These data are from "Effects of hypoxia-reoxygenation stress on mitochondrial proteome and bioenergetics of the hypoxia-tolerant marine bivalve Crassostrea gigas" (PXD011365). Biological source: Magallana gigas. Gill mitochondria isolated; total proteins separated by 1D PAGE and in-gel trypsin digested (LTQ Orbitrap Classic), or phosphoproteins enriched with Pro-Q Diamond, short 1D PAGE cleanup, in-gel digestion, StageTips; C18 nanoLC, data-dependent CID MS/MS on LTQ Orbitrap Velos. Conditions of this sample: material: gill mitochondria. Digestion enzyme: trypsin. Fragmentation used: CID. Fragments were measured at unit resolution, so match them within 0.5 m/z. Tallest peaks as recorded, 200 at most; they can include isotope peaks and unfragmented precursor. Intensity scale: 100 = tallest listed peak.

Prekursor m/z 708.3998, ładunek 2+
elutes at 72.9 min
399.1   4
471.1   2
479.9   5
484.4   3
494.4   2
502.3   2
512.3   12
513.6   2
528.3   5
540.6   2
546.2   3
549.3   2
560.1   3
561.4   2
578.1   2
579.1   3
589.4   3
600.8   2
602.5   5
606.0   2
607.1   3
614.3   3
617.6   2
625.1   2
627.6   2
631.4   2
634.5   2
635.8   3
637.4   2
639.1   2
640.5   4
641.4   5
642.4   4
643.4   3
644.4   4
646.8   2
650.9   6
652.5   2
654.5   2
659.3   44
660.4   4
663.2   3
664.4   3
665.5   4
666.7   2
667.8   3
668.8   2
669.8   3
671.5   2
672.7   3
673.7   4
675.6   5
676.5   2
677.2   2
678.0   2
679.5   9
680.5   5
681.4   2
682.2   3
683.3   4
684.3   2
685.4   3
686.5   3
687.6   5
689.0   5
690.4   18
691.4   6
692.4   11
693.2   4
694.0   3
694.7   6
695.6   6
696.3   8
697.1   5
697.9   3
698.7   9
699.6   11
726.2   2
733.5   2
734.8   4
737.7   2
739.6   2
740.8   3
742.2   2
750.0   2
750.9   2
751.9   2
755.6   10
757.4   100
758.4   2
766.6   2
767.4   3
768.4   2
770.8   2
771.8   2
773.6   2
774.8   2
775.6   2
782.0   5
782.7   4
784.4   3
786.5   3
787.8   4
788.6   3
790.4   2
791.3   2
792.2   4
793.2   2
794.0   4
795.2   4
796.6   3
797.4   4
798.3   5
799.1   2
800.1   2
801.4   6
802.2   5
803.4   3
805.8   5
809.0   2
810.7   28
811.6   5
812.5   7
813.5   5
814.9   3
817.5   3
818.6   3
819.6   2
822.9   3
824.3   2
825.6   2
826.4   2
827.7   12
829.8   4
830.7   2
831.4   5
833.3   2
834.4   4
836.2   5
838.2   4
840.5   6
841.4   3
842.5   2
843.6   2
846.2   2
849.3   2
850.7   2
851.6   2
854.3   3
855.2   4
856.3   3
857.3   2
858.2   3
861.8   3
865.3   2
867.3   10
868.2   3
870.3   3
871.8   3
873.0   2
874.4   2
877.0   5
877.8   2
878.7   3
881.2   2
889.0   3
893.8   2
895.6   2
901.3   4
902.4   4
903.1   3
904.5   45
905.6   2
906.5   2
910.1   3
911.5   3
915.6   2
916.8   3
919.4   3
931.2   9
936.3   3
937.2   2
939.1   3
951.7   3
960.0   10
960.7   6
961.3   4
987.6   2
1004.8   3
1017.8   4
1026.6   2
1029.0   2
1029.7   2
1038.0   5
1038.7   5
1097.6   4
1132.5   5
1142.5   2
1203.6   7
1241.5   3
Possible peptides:
* VLADLFPASDIVR (secure, 99%)
Modified residues: none
Elemental formula: C65H106N16O19
Mass error: +2.1 ppm
Matched intensity: 24%
Cleavages seen: 3 of 12
Measured neutral mass: 1414.785 Da
Matched peaks: y4 = 502.3 | b5 = 512.3 | b6 = 659.3 | precursor-18(2+) = 699.6 | y7 = 757.4 | y7 iso1 = 758.4 | y8 = 904.5 | y8 iso1 = 905.6